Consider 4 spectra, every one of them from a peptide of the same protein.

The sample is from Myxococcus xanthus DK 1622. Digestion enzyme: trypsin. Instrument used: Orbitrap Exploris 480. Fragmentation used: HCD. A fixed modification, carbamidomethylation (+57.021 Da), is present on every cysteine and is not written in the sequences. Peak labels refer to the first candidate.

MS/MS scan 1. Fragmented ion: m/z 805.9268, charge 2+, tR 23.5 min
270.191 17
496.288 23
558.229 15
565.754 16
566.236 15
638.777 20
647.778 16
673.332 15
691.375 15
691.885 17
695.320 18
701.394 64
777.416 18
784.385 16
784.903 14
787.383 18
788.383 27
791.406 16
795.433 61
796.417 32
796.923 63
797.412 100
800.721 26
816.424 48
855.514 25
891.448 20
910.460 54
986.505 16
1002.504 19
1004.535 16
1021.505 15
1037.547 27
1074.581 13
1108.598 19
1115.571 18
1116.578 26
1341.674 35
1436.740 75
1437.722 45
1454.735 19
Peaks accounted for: 701.394 (y6) | 816.424 (y7) | 1002.504 (y9) | 1115.571 (y10) | 1341.674 (y12) | 1454.735 (y13) | 270.191 (b2) | 496.288 (b4) | 795.433 (b7) | 910.460 (b8) | 1108.598 (b10) | 1436.740 (b13) | 1437.722 (y13-NH3) | 777.416 (b7-H2O) | 796.923 (p-H2O++) | 797.412 (p-NH3++)
Top candidate: RIPEIADDVVNVDR - almost certain

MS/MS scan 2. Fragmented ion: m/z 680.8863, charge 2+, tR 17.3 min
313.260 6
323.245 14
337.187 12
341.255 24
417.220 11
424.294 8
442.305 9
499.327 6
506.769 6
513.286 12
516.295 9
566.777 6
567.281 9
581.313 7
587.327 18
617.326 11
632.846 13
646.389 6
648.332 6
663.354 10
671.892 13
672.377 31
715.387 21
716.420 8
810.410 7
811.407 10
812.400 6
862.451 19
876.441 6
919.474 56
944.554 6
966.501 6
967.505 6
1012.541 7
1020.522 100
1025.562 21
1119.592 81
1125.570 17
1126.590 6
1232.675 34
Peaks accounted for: 417.220 (y3) | 516.295 (y4) | 587.327 (y5) | 715.387 (y6) | 862.451 (y7) | 919.474 (y8) | 1020.522 (y9) | 1119.592 (y10) | 1232.675 (y11) | 341.255 (b3) | 442.305 (b4) | 499.327 (b5) | 646.389 (b6) | 944.554 (b9) | 323.245 (b3-H2O) | 424.294 (b4-H2O) | 313.260 (a3) | 671.892 (p-H2O++) | 672.377 (p-NH3++)
Top candidate: KLVTGFQAVNQR - almost certain

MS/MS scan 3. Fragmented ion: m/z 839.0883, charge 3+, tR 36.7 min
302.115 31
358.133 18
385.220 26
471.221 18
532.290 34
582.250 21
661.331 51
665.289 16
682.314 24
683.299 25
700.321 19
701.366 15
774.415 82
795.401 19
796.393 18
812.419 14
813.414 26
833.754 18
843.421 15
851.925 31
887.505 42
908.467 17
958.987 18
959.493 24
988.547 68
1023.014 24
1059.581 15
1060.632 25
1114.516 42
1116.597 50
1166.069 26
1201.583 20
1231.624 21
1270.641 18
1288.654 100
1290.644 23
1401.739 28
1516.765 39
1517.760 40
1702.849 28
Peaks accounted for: 385.220 (y3) | 532.290 (y4) | 661.331 (y5) | 774.415 (y6) | 887.505 (y7) | 988.547 (y8) | 1059.581 (y9) | 1116.597 (y10) | 1231.624 (y11) | 1288.654 (y12) | 1401.739 (y13) | 701.366 (y13++) | 1516.765 (y14) | 1702.849 (y15) | 851.925 (y15++) | 908.467 (y16++) | 958.987 (y17++) | 1023.014 (y19++) | 1166.069 (y22++) | 1201.583 (y23++) | 471.221 (b5) | 700.321 (b8) | 813.414 (b9) | 1114.516 (b11) | 1270.641 (y12-H2O) | 843.421 (y15-NH3++) | 582.250 (b7-NH3) | 682.314 (b8-H2O) | 683.299 (b8-NH3) | 795.401 (b9-H2O) | 796.393 (b9-NH3) | 302.115 (int. WD) | 358.133 (int. AGND) | 959.493 (y17++ iso1) | 1517.760 (y14 iso1)
Top candidate: IAGNDGATLWDLGDGATLLEFHTK - almost certain

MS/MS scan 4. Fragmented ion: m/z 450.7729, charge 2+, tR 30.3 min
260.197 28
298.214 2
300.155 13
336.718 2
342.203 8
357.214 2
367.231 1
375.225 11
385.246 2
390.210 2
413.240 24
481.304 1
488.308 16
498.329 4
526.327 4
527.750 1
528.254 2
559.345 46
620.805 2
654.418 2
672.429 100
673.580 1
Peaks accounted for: 260.197 (y2) | 375.225 (y3) | 488.308 (y4) | 559.345 (y5) | 672.429 (y6) | 336.718 (y6++) | 342.203 (b3) | 413.240 (b4) | 526.327 (b5) | 357.214 (y3-H2O) | 654.418 (y6-H2O) | 385.246 (a4) | 498.329 (a5) | 298.214 (int. ILA) | 300.155 (int. ALD)
Top candidate: DILALDLK - almost certain

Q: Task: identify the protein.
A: 3-hydroxyacyl-CoA dehydrogenase (MXAN_5136, Q1D233).

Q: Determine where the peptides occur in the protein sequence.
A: DILALDLK (307-314), RIPEIADDVVNVDR (370-383), IAGNDGATLWDLGDGATLLEFHTK (473-496), KLVTGFQAVNQR (554-565).

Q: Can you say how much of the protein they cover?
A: Out of 792 residues, 58; that is 7%.